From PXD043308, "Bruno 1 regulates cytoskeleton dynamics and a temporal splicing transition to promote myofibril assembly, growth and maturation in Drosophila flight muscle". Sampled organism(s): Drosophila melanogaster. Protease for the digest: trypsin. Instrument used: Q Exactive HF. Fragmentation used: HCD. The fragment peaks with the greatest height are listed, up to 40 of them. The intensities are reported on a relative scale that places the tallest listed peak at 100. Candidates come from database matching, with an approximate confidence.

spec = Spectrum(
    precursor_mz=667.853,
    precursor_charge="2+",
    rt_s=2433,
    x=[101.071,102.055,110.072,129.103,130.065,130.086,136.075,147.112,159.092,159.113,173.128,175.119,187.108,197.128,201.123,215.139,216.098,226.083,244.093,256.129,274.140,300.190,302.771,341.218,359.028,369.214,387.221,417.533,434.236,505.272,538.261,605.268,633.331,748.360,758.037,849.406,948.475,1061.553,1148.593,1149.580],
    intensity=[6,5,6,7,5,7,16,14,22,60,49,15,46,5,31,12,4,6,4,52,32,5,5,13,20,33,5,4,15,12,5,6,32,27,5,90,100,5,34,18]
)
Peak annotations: y1 at 175.119; y4 at 434.236; y5 at 505.272; y6 at 633.331; y7 at 748.360; y8 at 849.406; y9 at 948.475; y10 at 1061.553; y11 at 1148.593; b2 at 187.108; b3 at 274.140; b4 at 387.221; b3-H2O at 256.129; b4-H2O at 369.214; a2 at 159.113; internal SI-CO at 173.128; internal SI at 201.123; internal DQ-CO at 216.098; internal DQ at 244.093; internal VSI at 300.190; imm. Q at 101.071
Assignment: SVSIVTDQAGTTR (0.99)
PTMs: none | Elemental formula: C54H95N17O22 | Bond coverage: 9 of 12 | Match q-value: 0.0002 | Protein's organism: Drosophila melanogaster | Residues whose order the peaks leave open: S1-V2, G10-T12